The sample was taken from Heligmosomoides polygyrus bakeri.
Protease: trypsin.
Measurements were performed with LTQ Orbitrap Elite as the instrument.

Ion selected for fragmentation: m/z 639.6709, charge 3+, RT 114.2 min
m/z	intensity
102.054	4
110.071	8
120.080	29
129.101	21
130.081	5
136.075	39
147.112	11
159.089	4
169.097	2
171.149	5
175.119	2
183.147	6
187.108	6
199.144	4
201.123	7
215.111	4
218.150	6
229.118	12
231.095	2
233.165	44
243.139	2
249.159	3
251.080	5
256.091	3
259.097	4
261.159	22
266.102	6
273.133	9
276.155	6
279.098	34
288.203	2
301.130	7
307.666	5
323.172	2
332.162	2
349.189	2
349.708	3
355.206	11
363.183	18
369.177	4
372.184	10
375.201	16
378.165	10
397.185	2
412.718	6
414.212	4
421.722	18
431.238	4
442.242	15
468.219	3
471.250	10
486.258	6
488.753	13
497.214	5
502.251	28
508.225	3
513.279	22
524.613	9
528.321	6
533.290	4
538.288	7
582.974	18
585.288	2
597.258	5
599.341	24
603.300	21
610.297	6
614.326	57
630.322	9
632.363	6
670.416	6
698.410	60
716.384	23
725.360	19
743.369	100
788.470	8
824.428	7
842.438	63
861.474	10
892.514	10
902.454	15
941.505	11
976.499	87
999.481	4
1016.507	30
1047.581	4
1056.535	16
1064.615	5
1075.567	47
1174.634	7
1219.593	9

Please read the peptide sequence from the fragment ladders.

Precursor m/z = 639.6709, charge = 3+, neutral mass = 1915.991 Da.

Starting from water plus a proton (19.018), the y series reads from the C-terminus:
y1 147.112: +128.094 = K
y2 218.150: +71.038 = A
y3 355.206: +137.056 = H
y4 442.242: +87.036 = S
y5 513.279: +71.037 = A
y6 614.326: +101.047 = T
y7 743.369: +129.043 = E
y8 842.438: +99.069 = V
y9 941.505: +99.067 = V
y10 1056.535: +115.030 = D
y11 1219.593: +163.058 = Y
Gap between the last y ion and the whole peptide (MH+): 697.41 = a gap, not read here

b ladder from the N-terminus, baseline proton = 1.007:
b? 486.258: +485.251 = a gap, not read here
b? 599.341: +113.083 = L/I
b? 698.410: +99.069 = V
b? 861.474: +163.064 = Y
b? 976.499: +115.025 = D
b? 1075.567: +99.068 = V
b? 1174.634: +99.067 = V

These singly charged ions give only part of the sequence: [485.251 Da]LVYDVVETASHAK. I and L are not distinguished.

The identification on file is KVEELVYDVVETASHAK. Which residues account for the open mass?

485.251 Da is KVEE, whose residues add up to 485.249.
Whole peptide: calculated 1915.989 Da, measured 1915.991.

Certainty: confident
Matched peaks: E immonium = 102.054 | H immonium = 110.071 | y1-H2O+ = 129.101 | Y immonium = 136.075 | y1+ = 147.112 | internal-VV-CO = 171.149 | internal-VV = 199.144 | y2-NH3+ = 201.123 | y2+ = 218.150 | internal-VE = 229.118 | internal-YD = 279.098 | y6++ = 307.666 | b6++ = 349.708 | y3+ = 355.206 | y7-H2O++ = 363.183 | y7++ = 372.184 | internal-VYD = 378.165 | internal-TASH = 397.185 | y8-H2O++ = 412.718 | y8++ = 421.722 | b7++ = 431.238 | y4+ = 442.242 | b4+ = 486.258 | b8++ = 488.753 | y5+ = 513.279 | b9++ = 538.288 | b5+ = 599.341 | y11++ = 610.297 | y6+ = 614.326 | a6+ = 670.416 | b6+ = 698.410 | y13++ = 716.384 | y7-H2O+ = 725.360 | y7+ = 743.369 | y8-H2O+ = 824.428 | y8+ = 842.438 | b7+ = 861.474 | y9+ = 941.505 | b8+ = 976.499 | y10+ = 1056.535 | b9+ = 1075.567 | b10+ = 1174.634 | y11+ = 1219.593